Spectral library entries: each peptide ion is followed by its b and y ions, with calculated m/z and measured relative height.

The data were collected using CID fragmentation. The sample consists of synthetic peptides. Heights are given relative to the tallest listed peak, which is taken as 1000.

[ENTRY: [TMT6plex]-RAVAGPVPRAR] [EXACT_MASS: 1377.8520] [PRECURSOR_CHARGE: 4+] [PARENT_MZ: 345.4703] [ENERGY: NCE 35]
#M/Z	int	Ion
175.12	470	y1
193.64	260	b1++
200.13	10	y5+++
201.63	20	y3++
229.16	130	b2++
232.48	60	y6+++
246.16	100	y2
250.16	150	y4++
251.49	20	y7+++
275.17	30	y8+++
278.69	70	b3++
299.69	160	y5++
308.19	40	y9+++
314.21	200	b4++
331.87	50	y10+++
348.22	40	y6++
376.73	420	y7++
378.58	330	b9+++
386.27	50	b1
391.25	220	b6++
402.26	260	y3
412.25	1000	y8++
440.78	510	b7++
457.31	60	b2
461.78	200	y9++
489.31	30	b8++
497.30	170	y10++
499.31	120	y4
556.38	10	b3
602.88	10	b10++
684.44	10	b5

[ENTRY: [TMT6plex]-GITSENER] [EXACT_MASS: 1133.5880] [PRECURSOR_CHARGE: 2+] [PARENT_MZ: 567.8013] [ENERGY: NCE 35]
#M/Z	int	Ion
175.12	310	y1
287.19	260	b1
304.16	70	y2
317.64	20	y5++
368.17	20	y6++
400.28	290	b2
418.20	690	y3
424.71	20	y7++
501.32	470	b3
547.25	220	y4
588.36	210	b4
634.28	110	y5
717.40	1000	b5
735.33	370	y6
831.44	370	b6
848.41	100	y7
960.48	750	b7

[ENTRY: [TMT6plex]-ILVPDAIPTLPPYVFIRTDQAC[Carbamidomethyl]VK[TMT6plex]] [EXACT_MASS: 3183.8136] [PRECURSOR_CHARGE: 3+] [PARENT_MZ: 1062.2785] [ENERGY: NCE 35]
#M/Z	int	Ion
343.25	50	b1
376.28	40	y1
456.34	130	b2
555.41	230	b3
706.41	10	y4
767.49	70	b5
834.47	60	y5
838.52	60	b6
913.50	30	y13++
949.50	30	y6
951.61	150	b7
962.02	250	y14++
1018.56	110	y15++
1048.66	10	b8
1050.55	10	y7
1117.61	370	y17++
1118.67	40	b18++
1174.16	60	y18++
1176.18	120	b19++
1206.65	10	y8
1209.67	280	y19++
1240.21	30	b20++
1262.79	30	b10
1267.19	20	y20++
1275.73	10	b21++
1315.71	1000	y21++
1319.73	20	y9
1355.75	20	b22++
1365.25	120	y22++
1405.28	20	b23++
1421.79	160	y23++
1466.80	10	y10
1923.04	60	y14

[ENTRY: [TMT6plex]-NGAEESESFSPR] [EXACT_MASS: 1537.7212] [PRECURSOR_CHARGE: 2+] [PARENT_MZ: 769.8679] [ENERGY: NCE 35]
#M/Z	int	Ion
272.17	90	y2
344.21	220	b1
359.20	60	y3
401.23	150	b2
472.27	260	b3
506.27	60	y4
593.30	1000	y5
601.31	460	b4
722.35	90	y6
730.36	630	b5
809.38	640	y7
817.39	190	b6
938.42	440	y8
946.43	680	b7
1033.46	240	b8
1067.46	200	y9
1138.50	120	y10
1180.53	190	b9
1195.52	370	y11
1267.56	330	b10
1364.62	120	b11

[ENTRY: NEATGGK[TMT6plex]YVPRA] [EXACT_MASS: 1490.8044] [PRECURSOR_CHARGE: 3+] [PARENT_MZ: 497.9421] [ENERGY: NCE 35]
#M/Z	int	Ion
244.09	140	b2
315.13	100	b3
343.21	230	y3
416.18	120	b4
442.28	70	y4
444.24	160	b7++
473.20	40	b5
481.80	100	y6++
510.31	130	y7++
525.77	50	b8++
530.22	10	b6
538.82	490	y8++
575.31	250	b9++
589.35	540	y9++
605.34	130	y5
624.87	1000	y10++
689.39	10	y11++
701.89	10	b11++

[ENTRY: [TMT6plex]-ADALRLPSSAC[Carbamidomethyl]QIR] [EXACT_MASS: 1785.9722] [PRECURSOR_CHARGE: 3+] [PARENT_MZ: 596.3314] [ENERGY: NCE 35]
#M/Z	int	Ion
175.12	30	y1
288.20	10	y2
301.21	70	b1
324.17	10	y5++
378.73	500	b5++
416.23	670	b2
435.27	100	b6++
459.73	190	y8++
483.80	10	b7++
487.27	190	b3
516.27	30	y9++
527.32	60	b8++
570.83	140	b9++
576.29	130	y4
600.36	80	b4
606.35	170	b10++
647.33	50	y5
650.86	30	y11++
686.38	1000	y12++
734.36	90	y6
743.89	130	y13++
750.40	830	b12++
806.94	240	b13++
821.39	100	y7
869.54	10	b6
918.45	440	y8
1031.53	160	y9
1499.78	10	b12

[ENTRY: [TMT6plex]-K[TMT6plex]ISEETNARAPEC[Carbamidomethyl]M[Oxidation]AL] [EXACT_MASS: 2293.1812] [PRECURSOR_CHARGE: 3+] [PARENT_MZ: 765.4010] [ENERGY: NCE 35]
#M/Z	int	Ion
458.80	20	b4++
523.32	20	b5++
573.84	10	b6++
630.86	20	b7++
666.38	10	b8++
700.51	140	b2
736.30	20	y6
744.43	1000	b9++
779.95	20	b10++
893.00	50	b12++
973.01	30	b13++
1046.53	30	b14++
1082.05	10	b15++

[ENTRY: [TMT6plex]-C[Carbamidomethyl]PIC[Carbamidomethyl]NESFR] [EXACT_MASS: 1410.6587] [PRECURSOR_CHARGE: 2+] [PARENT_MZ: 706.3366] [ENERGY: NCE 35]
#M/Z	int	Ion
322.19	20	y2
390.20	410	b1
409.22	190	y3
487.25	20	b2
511.74	20	y8++
538.26	20	y4
600.34	190	b3
652.30	100	y5
760.37	110	b4
812.34	90	y6
874.41	80	b5
925.42	30	y7
1003.45	280	b6
1022.47	1000	y8
1090.49	90	b7
1237.55	80	b8

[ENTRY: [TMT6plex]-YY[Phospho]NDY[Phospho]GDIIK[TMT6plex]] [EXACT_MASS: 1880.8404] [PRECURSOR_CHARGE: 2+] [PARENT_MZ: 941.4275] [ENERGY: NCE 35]
#M/Z	int	Ion
376.28	730	y1
393.23	130	b1
489.36	340	y2
602.44	1000	y3
636.26	220	b2
717.47	90	y4
750.31	230	b3
774.49	150	y5
865.33	980	b4
1017.52	670	y6
1108.36	120	b5
1132.55	150	y7
1165.38	80	b6
1246.59	180	y8
1280.41	900	b7
1393.50	230	b8
1489.62	180	y9
1506.58	590	b9

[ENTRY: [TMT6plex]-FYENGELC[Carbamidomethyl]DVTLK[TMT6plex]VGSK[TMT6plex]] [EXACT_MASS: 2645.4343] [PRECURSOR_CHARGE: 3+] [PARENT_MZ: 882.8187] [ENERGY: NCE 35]
#M/Z	int	Ion
376.28	228	y1
377.24	193	b1
463.31	105	y2
488.83	105	y5++
520.33	316	y3
540.30	140	b2
545.37	105	y6++
595.90	140	y7++
619.40	316	y4
645.43	1000	y8++
669.34	281	b3
702.94	123	y9++
782.96	175	y10++
783.39	316	b4
839.50	438	y11++
840.41	316	b5
932.53	88	y13++
969.45	281	b6
976.66	281	y5
989.56	281	y14++
1014.53	807	b13++
1054.08	123	y15++
1064.06	474	b14++
1082.54	175	b7
1089.74	123	y6
1092.57	211	b15++
1136.09	491	b16++
1190.79	175	y7
1242.57	35	b8
1289.86	70	y8
1357.59	386	b9
1404.88	70	y9
1456.66	53	b10
1557.71	35	b11
1564.91	18	y10
1670.79	35	b12

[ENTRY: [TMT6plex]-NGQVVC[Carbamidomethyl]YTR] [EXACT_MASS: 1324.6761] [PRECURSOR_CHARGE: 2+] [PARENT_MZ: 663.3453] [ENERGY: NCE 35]
#M/Z	int	Ion
276.17	40	y2
300.13	20	y4++
344.21	260	b1
399.20	50	y6++
401.23	150	b2
439.23	160	y3
463.23	20	y7++
491.74	50	y8++
529.29	600	b3
599.26	430	y4
628.36	880	b4
698.33	380	y5
727.43	1000	b5
797.40	380	y6
887.46	600	b6
925.46	170	y7
982.48	620	y8
1050.52	270	b7
1151.57	330	b8

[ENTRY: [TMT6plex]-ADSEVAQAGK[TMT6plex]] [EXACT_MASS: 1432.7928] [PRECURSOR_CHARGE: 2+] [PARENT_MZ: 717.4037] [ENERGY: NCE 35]
#M/Z	int	Ion
301.21	157	b1
352.22	11	y5++
376.28	405	y1
401.75	101	y6++
416.23	798	b2
433.30	472	y2
466.27	22	y7++
503.27	157	b3
504.33	382	y3
632.39	955	y4
731.38	281	b5
802.50	742	y6
930.47	449	b7
931.54	236	y7
1001.51	270	b8
1018.57	1000	y8
1058.53	124	b9
1133.60	214	y9

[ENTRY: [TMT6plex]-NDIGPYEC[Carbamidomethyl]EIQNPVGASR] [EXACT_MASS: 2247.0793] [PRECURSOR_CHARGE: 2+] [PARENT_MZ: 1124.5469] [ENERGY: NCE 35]
#M/Z	int	Ion
333.19	10	y3
344.21	90	b1
390.21	60	y4
459.24	1000	b2
489.28	20	y5
572.32	350	b3
586.33	310	y6
629.35	290	b4
700.37	190	y7
726.40	30	b5
810.38	30	y14++
828.43	180	y8
838.89	10	y15++
889.46	100	b6
895.43	10	y16++
941.52	250	y9
1018.50	290	b7
1070.56	160	y10
1178.53	50	b8
1230.59	350	y11
1307.58	230	b9
1359.63	130	y12
1420.66	220	b10
1522.70	40	y13
1548.72	220	b11
1619.75	390	y14
1662.76	330	b12
1676.77	860	y15
1759.82	30	b13
1789.85	650	y16
1858.88	110	b14
1904.88	90	y17
1915.91	30	b15
1986.94	30	b16

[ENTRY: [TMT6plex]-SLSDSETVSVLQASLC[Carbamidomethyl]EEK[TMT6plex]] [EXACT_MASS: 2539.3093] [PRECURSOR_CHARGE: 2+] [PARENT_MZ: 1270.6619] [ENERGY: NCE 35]
#M/Z	int	Ion
376.28	80	y1
430.29	30	b2
505.32	100	y2
517.32	70	b3
632.35	760	b4
634.36	170	y3
719.38	110	b5
794.39	320	y4
796.43	20	y12++
846.96	70	y13++
848.42	300	b6
907.48	210	y5
949.47	350	b7
994.51	580	y6
1012.51	20	y16++
1048.54	610	b8
1056.02	30	y17++
1065.54	570	y7
1112.56	10	y18++
1135.57	410	b9
1193.60	510	y8
1234.64	250	b10
1306.69	840	y9
1347.72	420	b11
1405.76	250	y10
1475.78	410	b12
1492.79	1000	y11
1546.82	220	b13
1591.86	190	y12
1633.85	60	b14
1692.90	220	y13
1746.93	30	b15
1821.95	30	y14
1906.96	40	b16
1908.98	400	y15